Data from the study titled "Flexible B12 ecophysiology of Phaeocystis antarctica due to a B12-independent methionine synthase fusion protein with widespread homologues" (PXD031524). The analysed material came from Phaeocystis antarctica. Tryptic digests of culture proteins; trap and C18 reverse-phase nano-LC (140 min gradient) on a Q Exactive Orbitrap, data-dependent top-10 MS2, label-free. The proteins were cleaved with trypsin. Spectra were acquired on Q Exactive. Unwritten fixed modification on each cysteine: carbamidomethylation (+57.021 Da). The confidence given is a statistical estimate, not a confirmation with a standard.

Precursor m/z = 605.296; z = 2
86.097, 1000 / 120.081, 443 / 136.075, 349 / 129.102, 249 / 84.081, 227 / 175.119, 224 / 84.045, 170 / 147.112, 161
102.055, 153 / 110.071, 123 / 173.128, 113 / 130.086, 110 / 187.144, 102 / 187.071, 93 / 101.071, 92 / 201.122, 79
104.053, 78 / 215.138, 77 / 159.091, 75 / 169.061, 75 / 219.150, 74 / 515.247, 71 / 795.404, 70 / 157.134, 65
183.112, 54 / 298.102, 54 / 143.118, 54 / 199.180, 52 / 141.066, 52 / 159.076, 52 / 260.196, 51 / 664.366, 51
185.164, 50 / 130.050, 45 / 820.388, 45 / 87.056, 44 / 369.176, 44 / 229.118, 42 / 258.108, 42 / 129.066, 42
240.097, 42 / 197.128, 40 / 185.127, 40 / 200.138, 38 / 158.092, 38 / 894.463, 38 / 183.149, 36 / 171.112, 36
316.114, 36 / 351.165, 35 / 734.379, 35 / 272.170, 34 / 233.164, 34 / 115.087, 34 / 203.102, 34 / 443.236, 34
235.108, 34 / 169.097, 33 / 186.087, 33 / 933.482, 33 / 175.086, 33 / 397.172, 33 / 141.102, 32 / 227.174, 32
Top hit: EGEVMADAFIK (0.99)
Formula: C53H84N12O18S; Matched intensity: 55%; Backbone bonds with an ion: 6 of 10; Observed mass: 1208.577 Da
Explained peaks: 86.097 imm L/I, 120.081 imm F, 129.102 y1-H2O, 84.081 imm K-NH3, 84.045 imm E-H2O, 147.112 y1, 102.055 a1, 130.086 y1-NH3, 187.071 b2, 201.122 int EV-CO, 104.053 imm M, 169.061 b2-H2O, 795.404 y7, 298.102 b3-H2O, 159.076 a2, 260.196 y2, 664.366 y6, 229.118 int EV, 258.108 int ADA, 316.114 b3, 397.172 b4-H2O